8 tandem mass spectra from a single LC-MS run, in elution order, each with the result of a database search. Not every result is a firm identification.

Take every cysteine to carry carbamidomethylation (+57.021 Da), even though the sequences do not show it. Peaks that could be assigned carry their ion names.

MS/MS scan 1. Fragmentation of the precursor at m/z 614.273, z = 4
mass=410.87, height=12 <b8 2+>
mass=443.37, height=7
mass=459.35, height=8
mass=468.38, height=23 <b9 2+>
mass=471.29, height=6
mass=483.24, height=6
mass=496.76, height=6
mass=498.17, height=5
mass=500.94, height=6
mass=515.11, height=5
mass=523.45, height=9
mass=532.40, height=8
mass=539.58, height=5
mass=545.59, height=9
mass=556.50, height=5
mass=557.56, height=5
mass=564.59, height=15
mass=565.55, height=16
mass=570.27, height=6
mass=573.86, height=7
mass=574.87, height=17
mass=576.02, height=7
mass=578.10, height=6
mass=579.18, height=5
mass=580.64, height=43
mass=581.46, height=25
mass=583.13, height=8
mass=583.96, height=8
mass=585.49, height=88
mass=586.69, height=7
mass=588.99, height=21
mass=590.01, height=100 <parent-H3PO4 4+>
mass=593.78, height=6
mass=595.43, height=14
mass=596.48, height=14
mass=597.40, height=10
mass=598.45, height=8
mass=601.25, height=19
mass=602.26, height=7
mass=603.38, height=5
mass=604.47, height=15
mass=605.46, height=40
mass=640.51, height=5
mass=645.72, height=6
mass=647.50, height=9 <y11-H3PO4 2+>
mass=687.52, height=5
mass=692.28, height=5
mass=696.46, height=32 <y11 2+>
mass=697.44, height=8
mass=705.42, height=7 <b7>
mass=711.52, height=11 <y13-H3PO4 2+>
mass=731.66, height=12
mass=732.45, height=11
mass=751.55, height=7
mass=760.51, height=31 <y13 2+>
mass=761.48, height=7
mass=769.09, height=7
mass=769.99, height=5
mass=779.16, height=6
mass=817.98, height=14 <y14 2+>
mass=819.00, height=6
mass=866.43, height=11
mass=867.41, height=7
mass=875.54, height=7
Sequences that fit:
* LQHTGPADDGATRS[Phospho]PS[Phospho]IDSIQK (prob. 45%)
* LQHTGPADDGATRS[Phospho]PSIDS[Phospho]IQK (prob. 25%)
* LQHTGPADDGAT[Phospho]RS[Phospho]PSIDSIQK (prob. 5%)
* LQHTGPADDGATRSPS[Phospho]IDS[Phospho]IQK (prob. 5%)
Too few site-determining ions to place the modification firmly.
Organism: Mus musculus

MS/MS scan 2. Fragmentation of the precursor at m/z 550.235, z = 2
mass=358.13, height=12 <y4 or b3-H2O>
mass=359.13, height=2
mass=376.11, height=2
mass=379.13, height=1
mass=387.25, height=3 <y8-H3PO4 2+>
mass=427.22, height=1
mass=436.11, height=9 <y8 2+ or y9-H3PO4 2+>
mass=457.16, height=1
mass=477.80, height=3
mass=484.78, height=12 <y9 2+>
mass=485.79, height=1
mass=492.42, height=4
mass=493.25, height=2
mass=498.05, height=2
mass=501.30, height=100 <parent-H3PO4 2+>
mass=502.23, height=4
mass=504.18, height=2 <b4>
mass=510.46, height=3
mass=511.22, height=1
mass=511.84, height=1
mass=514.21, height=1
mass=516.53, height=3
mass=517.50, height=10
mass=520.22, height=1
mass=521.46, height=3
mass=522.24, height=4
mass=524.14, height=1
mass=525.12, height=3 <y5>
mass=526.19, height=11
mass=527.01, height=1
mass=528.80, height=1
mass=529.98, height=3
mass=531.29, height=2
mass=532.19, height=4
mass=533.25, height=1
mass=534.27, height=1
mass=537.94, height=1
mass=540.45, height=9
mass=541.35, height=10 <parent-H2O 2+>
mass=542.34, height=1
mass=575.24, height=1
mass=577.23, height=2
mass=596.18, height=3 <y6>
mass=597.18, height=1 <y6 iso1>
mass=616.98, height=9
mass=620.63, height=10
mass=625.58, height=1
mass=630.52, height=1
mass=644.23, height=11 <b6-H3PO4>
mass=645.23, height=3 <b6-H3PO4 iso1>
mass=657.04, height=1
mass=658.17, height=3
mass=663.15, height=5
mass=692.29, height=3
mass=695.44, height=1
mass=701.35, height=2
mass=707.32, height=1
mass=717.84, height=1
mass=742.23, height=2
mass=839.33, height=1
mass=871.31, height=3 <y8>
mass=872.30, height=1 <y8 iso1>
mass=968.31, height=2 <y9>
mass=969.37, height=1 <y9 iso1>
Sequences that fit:
* MPFQAS[Phospho]PGGK (prob. 99%)
Intensity explained: 57% | Organism: Mus musculus

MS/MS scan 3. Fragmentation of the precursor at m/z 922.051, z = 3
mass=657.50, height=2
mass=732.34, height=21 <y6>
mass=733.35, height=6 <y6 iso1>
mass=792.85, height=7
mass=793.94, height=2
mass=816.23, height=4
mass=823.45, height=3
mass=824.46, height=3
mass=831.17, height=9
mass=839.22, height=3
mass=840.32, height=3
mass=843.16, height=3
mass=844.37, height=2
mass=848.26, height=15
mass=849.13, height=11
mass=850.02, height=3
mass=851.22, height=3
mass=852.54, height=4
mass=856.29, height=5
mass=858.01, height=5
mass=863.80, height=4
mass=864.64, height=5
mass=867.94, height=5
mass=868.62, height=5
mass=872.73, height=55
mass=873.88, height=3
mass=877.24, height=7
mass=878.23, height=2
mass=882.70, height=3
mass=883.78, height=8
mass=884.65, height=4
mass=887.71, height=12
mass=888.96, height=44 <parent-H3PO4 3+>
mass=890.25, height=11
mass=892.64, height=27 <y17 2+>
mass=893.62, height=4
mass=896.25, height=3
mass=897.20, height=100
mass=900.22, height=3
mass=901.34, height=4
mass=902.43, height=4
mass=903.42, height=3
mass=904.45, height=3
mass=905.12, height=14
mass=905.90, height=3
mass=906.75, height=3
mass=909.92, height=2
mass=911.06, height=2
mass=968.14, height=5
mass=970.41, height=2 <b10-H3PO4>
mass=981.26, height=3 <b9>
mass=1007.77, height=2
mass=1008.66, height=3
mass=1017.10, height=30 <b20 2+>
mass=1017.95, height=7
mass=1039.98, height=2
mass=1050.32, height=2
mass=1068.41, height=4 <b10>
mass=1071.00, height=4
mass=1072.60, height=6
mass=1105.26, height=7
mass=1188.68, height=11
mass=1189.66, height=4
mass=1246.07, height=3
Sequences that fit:
* DGEQS[Phospho]PSEASPSAQAGPENIPEPM[Oxidation]SR (prob. 50%)
* DGEQSPS[Phospho]EASPSAQAGPENIPEPM[Oxidation]SR (prob. 5%)
Too few site-determining ions to place the modification firmly.

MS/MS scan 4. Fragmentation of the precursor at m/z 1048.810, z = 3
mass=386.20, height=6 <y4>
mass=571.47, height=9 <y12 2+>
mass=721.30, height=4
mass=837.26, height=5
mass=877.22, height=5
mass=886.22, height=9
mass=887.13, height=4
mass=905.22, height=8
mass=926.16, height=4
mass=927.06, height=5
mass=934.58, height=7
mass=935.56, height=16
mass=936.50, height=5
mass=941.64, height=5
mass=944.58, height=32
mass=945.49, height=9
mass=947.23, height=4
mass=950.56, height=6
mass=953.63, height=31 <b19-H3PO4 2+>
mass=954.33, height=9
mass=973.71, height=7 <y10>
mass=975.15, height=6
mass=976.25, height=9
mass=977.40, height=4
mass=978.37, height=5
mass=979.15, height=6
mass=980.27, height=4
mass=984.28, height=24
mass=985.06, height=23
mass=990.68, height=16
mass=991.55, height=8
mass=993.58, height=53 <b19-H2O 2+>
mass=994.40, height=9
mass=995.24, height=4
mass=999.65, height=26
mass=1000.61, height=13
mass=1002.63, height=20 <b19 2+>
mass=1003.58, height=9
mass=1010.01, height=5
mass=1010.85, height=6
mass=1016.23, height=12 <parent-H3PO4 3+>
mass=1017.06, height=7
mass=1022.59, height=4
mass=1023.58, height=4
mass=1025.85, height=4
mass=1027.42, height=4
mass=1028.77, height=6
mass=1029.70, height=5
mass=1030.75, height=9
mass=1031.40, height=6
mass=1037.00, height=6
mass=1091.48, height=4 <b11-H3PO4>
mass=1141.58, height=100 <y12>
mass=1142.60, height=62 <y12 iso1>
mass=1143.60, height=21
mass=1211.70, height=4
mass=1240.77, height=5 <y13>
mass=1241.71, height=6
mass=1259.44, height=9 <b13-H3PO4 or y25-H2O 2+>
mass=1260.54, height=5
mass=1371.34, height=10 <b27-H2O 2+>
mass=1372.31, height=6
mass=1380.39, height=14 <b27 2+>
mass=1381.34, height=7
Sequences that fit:
* SAT[Phospho]PATDGRAT[Phospho]PATEESTVPATQSSALPAAK (prob. 15%)
* S[Phospho]AT[Phospho]PATDGRATPATEESTVPATQSSALPAAK (prob. 10%)
* S[Phospho]ATPATDGRAT[Phospho]PATEESTVPATQSSALPAAK (prob. 10%)
* SAT[Phospho]PAT[Phospho]DGRATPATEESTVPATQSSALPAAK (prob. 5%)
Too few site-determining ions to place the modification firmly.

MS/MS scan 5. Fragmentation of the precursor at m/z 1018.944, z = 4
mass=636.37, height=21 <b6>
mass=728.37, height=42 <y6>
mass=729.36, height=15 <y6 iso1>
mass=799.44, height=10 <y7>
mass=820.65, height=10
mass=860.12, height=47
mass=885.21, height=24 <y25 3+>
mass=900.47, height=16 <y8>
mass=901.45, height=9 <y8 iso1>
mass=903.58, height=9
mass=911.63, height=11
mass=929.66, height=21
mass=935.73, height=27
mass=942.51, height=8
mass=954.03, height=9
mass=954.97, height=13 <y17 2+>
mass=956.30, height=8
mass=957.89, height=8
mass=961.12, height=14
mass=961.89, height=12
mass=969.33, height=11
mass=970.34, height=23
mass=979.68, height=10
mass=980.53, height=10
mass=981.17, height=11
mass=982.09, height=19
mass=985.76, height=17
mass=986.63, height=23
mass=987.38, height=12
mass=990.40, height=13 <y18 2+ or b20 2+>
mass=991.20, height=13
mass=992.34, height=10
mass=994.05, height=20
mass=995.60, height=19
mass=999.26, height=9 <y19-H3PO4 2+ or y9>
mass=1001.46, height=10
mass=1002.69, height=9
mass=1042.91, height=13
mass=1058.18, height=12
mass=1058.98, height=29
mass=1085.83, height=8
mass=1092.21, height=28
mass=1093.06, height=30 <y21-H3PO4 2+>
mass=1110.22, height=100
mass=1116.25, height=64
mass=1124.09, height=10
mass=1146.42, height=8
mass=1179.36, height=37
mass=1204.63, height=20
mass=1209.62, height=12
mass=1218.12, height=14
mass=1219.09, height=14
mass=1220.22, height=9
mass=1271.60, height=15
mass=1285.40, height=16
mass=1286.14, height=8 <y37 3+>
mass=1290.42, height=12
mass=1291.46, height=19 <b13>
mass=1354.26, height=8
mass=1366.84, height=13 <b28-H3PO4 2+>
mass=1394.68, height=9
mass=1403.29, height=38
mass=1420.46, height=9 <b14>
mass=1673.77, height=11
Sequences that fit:
* ESPPQPPADDGAEEPGSETSDAKST[Phospho]PTAEDVTAPLVDER (prob. 40%)
* ESPPQPPADDGAEEPGSETSDAKS[Phospho]TPTAEDVTAPLVDER (prob. 25%)
* ESPPQPPADDGAEEPGSETSDAKSTPTAEDVT[Phospho]APLVDER (prob. 10%)
* ESPPQPPADDGAEEPGSETSDAKSTPT[Phospho]AEDVTAPLVDER (prob. 10%)
Too few site-determining ions to place the modification firmly.
Organism: Mus musculus

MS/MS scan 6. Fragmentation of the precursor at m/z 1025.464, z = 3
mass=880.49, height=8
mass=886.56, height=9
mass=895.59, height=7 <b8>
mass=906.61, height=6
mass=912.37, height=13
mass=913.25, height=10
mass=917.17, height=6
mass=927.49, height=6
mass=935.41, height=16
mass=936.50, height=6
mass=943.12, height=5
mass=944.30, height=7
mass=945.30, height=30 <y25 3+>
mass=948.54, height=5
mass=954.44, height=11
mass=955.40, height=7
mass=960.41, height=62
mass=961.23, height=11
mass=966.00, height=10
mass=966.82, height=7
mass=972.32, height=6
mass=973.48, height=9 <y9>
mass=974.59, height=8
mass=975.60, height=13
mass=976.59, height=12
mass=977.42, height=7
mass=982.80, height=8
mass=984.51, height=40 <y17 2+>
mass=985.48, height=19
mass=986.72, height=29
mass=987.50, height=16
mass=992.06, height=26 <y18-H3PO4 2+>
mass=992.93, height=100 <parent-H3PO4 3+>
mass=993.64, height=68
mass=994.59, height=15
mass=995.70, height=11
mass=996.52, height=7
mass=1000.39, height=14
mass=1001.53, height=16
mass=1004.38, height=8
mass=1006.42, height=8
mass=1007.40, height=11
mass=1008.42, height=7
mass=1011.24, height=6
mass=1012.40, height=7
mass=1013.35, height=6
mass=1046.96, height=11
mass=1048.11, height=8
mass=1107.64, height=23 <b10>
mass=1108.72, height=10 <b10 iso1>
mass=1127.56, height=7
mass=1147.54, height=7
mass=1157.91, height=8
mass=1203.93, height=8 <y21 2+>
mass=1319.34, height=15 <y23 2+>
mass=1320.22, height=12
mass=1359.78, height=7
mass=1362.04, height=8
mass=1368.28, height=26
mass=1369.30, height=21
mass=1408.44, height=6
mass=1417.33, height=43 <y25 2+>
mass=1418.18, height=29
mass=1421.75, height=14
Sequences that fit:
* IKPVTENLVLPS[Phospho]HTGFCQSSGDEALS[Phospho]K (prob. 25%)
* IKPVTENLVLPS[Phospho]HTGFCQSS[Phospho]GDEALSK (prob. 20%)
* IKPVTENLVLPS[Phospho]HTGFCQS[Phospho]SGDEALSK (prob. 10%)
* IKPVTENLVLPSHT[Phospho]GFCQSSGDEALS[Phospho]K (prob. 10%)
Too few site-determining ions to place the modification firmly.

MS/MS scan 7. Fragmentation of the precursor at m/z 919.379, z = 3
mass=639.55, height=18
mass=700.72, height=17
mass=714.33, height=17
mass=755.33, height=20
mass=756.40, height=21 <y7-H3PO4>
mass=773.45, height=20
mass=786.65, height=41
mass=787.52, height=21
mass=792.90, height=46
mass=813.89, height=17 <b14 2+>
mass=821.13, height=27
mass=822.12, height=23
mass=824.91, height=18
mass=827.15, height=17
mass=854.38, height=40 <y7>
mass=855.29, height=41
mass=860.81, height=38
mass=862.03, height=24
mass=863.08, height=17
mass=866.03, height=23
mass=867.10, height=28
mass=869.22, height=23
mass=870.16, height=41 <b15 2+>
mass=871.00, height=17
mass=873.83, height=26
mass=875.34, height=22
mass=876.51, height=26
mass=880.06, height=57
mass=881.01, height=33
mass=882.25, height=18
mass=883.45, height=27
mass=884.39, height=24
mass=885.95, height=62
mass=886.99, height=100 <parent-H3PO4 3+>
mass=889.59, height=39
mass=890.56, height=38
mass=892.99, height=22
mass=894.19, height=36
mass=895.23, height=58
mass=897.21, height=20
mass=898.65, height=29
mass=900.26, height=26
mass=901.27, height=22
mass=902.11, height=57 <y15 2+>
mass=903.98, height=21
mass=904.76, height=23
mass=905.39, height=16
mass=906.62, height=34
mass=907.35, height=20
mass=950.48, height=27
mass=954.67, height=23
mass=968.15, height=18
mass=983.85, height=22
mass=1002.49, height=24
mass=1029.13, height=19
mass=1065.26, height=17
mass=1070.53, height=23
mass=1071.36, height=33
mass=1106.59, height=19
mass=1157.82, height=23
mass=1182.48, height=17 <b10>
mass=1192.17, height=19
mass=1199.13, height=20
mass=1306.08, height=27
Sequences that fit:
* LENEGS[Phospho]DEDIETDVLYS[Phospho]PQMALK (prob. 40%)
* LENEGSDEDIET[Phospho]DVLYS[Phospho]PQMALK (prob. 20%)
Too few site-determining ions to place the modification firmly.

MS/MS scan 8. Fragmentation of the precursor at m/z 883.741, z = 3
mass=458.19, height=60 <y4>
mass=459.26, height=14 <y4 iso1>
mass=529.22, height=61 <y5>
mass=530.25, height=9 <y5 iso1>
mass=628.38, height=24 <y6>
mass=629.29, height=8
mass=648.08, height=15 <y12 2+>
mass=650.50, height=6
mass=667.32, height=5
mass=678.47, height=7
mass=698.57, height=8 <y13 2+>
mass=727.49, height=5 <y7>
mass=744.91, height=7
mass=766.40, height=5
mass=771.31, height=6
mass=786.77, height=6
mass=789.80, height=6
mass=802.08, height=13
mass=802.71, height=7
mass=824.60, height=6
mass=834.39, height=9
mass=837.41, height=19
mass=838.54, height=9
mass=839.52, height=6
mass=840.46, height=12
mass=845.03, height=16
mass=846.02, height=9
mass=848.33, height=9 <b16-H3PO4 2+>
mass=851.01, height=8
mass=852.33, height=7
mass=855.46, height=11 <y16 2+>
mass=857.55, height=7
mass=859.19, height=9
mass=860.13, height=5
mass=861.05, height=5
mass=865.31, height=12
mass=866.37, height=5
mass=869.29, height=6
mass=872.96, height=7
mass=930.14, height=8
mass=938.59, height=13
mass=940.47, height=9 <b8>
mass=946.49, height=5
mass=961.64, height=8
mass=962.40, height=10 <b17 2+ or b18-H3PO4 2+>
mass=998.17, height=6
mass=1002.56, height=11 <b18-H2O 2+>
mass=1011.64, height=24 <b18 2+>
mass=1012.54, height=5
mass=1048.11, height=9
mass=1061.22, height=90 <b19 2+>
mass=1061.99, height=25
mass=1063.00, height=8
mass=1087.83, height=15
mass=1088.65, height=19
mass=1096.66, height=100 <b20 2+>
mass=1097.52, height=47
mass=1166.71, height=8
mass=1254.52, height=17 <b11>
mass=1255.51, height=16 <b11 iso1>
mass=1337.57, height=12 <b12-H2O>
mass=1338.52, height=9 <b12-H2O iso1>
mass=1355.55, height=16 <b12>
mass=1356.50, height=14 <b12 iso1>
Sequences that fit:
* TGLCS[Phospho]PEDNSLTPLLDEVVAPEGR (prob. 75%)
* T[Phospho]GLCSPEDNSLTPLLDEVVAPEGR (prob. 10%)
Too few site-determining ions to place the modification firmly.
Organism: Mus musculus

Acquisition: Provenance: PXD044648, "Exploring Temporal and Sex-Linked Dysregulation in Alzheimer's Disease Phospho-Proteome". This sample is of Mus musculus origin. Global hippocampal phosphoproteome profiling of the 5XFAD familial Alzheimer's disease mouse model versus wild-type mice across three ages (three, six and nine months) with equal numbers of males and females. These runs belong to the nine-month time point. Conditions of this sample: material: hippocampus; time: 9 months of age; extract: TiO2-enriched phosphopeptides. The proteins underwent trypsin digestion. The instrument in this experiment was LTQ Orbitrap Elite; ions were fragmented by CID. Expect fragment mass errors of up to 0.5 m/z.